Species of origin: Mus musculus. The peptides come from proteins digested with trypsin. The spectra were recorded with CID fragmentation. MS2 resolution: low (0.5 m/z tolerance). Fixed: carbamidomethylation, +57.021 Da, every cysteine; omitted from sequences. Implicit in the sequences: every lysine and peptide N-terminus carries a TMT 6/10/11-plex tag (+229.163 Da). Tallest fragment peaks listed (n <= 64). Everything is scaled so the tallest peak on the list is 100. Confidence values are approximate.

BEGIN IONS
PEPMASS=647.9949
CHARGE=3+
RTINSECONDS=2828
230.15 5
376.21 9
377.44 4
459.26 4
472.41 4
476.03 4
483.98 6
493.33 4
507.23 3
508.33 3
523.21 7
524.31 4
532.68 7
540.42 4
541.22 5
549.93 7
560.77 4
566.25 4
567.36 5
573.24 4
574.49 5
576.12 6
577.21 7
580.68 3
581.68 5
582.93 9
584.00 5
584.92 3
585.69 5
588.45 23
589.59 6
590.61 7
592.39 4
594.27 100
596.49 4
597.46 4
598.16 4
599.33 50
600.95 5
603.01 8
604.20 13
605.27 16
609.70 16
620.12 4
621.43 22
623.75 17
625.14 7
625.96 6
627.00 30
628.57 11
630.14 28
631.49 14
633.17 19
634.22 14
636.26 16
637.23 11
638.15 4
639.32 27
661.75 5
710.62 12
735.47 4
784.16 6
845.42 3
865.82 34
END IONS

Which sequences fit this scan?
RHS(ph)MENLELM(ox)K (95%)

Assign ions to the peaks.
y1	376.21
b7-H3PO4^2	540.42
y8^2	627.00
y3	636.26
y9^2 or b9^2	710.62

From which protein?
G-protein-signaling modulator 2 (Gpsm2, Q8VDU0), residues 406 to 416.

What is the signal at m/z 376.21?
Peak at m/z 376.21, assigned y1: the last residue (K), charge 1+.